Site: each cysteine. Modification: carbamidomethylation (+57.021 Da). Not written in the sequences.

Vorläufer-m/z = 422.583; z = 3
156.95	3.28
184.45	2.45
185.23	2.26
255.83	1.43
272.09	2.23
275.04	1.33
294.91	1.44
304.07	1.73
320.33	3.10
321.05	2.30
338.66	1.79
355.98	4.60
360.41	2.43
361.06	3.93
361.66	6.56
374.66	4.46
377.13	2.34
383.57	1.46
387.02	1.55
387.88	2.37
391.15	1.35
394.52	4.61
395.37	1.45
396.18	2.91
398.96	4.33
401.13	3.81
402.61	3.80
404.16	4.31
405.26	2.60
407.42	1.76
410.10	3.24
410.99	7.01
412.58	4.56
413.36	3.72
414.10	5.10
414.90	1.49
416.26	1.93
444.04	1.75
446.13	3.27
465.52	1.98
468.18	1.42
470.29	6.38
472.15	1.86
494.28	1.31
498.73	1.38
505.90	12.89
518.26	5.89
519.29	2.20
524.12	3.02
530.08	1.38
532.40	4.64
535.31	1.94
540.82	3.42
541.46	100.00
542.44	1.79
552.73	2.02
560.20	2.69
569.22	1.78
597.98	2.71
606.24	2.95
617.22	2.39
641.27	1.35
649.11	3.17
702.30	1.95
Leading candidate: ALAAGKHVVSANK, 99%
Modifications: none | Formula: C55H96N18O16 | Theoretical neutral mass: 1264.7252 Da | Backbone bonds with an ion: 6 of 12 | Species: Trichococcus patagoniensis | Measured neutral mass: 1264.727 Da
Peak assignments: 518.26 [y5], 617.22 [y6], 470.29 [y9++], 505.90 [y10++], 541.46 [y11++], 597.98 [y12++], 519.29 [y5 isotope]

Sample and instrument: Species sampled: Trichococcus patagoniensis. Sample details: strain: DSM 18806T; material: cells; treatment: growth at 30 °C; extract: French press lysate, in-gel tryptic digest; fraction: gel slice b. The proteins underwent trypsin digestion. Tandem mass spectra were obtained on LTQ Orbitrap by means of CID fragmentation. Fragment tolerance: 0.5 m/z.